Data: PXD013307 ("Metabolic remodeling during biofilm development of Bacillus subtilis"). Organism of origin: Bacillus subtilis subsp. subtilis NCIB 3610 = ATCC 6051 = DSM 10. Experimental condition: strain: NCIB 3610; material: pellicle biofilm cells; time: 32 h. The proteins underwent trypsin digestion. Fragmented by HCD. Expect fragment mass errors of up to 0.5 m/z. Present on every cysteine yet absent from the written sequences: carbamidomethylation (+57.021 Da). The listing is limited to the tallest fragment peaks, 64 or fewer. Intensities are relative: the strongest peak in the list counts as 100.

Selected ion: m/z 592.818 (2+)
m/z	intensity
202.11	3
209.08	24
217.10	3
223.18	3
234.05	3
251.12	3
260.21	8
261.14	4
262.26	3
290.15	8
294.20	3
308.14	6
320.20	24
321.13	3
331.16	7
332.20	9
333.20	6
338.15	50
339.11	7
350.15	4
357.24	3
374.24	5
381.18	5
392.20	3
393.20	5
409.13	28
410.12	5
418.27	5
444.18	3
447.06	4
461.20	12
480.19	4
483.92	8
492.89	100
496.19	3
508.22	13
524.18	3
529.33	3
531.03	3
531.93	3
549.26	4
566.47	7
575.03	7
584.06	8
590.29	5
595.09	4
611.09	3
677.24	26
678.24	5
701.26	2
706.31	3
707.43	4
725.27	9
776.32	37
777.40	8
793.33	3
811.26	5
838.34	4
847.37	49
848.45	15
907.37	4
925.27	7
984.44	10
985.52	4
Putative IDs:
1. SLHAVSESNIK - 99%
Calculated mass: 1183.6197 Da; Protein's organism: Bacillus subtilis; Precursor neutral mass: 1183.621 Da; Order not shown by the fragments: I10-K11
Explained peaks:
  260.21 y2
  374.24 y3
  461.20 y4
  590.29 y5
  677.24 y6
  776.32 y7
  847.37 y8
  984.44 y9
  492.89 y9^2
  549.26 y10^2
  338.15 b3
  409.13 b4
  508.22 b5
  811.26 b8
  925.27 b9
  444.18 y4-NH3
  320.20 b3-H2O
  706.31 b7-H2O
  793.33 b8-H2O
  907.37 b9-H2O
  381.18 a4
  480.19 a5
  584.06 precursor-H2O^2
  410.12 b4 M+1
  678.24 y6 M+1
  777.40 y7 M+1
  848.45 y8 M+1
  985.52 y9 M+1